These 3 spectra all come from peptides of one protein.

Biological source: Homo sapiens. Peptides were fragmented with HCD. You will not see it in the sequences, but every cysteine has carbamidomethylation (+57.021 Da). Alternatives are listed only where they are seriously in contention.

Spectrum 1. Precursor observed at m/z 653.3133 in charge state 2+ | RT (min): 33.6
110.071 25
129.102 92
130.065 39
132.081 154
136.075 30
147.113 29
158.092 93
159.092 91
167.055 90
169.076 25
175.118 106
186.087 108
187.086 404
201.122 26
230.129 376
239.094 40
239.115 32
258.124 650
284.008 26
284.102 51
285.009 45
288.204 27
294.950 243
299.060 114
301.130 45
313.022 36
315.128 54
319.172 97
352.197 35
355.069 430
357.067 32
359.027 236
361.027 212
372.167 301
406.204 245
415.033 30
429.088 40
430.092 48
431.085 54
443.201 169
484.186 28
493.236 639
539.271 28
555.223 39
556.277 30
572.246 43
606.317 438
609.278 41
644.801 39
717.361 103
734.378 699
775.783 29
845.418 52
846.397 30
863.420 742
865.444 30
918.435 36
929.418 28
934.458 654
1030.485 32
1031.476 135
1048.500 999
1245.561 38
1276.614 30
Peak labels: 175.118 -> y1, 319.172 -> y3, 406.204 -> y4, 493.236 -> y5, 606.317 -> y6, 734.378 -> y7, 863.420 -> y8, 934.458 -> y9, 1048.500 -> y10, 258.124 -> b2, 372.167 -> b3, 443.201 -> b4, 572.246 -> b5, 158.092 -> y1-NH3, 845.418 -> y8-H2O, 846.397 -> y8-NH3, 1030.485 -> y10-H2O, 1031.476 -> y10-NH3, 609.278 -> y11-NH3(2+), 555.223 -> b5-NH3, 230.129 -> a2, 644.801 -> precursor-NH3(2+), 186.087 -> internal NA, 201.122 -> internal LS, 301.130 -> internal WN, 315.128 -> internal NAE, 159.092 -> immonium W
Suggested sequence: AWNAEQLSSGSR
ID confidence: 0.99

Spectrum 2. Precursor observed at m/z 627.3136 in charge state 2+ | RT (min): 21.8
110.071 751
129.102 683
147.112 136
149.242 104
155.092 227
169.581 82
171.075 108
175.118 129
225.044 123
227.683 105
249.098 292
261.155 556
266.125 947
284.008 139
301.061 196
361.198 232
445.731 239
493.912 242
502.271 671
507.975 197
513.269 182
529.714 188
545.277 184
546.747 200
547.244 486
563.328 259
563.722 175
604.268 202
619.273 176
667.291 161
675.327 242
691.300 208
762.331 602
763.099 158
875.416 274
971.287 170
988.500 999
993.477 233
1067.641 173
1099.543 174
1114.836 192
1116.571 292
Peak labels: 147.112 -> y1, 261.155 -> y2, 547.244 -> y5, 604.268 -> y6, 691.300 -> y7, 762.331 -> y8, 875.416 -> y9, 988.500 -> y10, 1116.571 -> y11, 266.125 -> b2, 563.328 -> b5, 993.477 -> b10, 129.102 -> y1-H2O, 1099.543 -> y11-NH3, 249.098 -> b2-NH3, 361.198 -> b3-H2O, 110.071 -> immonium H
Suggested sequence: HQLLASGGNDNK
ID confidence: 0.99

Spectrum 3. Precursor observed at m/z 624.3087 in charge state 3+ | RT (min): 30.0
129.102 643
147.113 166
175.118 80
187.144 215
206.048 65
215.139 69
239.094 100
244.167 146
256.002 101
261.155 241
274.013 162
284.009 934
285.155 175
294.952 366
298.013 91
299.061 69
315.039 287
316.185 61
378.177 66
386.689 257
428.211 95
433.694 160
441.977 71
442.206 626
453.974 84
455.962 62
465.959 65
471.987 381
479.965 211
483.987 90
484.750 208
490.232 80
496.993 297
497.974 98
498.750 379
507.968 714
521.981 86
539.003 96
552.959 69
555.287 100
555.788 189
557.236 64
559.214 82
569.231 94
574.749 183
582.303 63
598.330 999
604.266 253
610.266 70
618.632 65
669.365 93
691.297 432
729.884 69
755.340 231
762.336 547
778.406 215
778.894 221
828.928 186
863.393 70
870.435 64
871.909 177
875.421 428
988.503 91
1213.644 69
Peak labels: 147.113 -> y1, 261.155 -> y2, 490.232 -> y4, 604.266 -> y6, 691.297 -> y7, 762.336 -> y8, 875.421 -> y9, 988.503 -> y10, 871.909 -> y16(2+), 755.340 -> b6, 378.177 -> b6(2+), 442.206 -> b7(2+), 498.750 -> b8(2+), 555.287 -> b9(2+), 129.102 -> y1-H2O, 863.393 -> y16-NH3(2+), 433.694 -> b7-NH3(2+), 582.303 -> b10-NH3(2+), 618.632 -> precursor-NH3(3+)
Suggested sequence: KWSTDHQLLASGGNDNK
ID confidence: 0.99

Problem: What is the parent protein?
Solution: Fizzy-related protein homolog (FZR1, Q9UM11).

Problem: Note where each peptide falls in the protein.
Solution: AWNAEQLSSGSR (278-289), KWSTDHQLLASGGNDNK (320-336), HQLLASGGNDNK (325-336).

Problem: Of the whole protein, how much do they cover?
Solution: 29 of 496 residues (6%).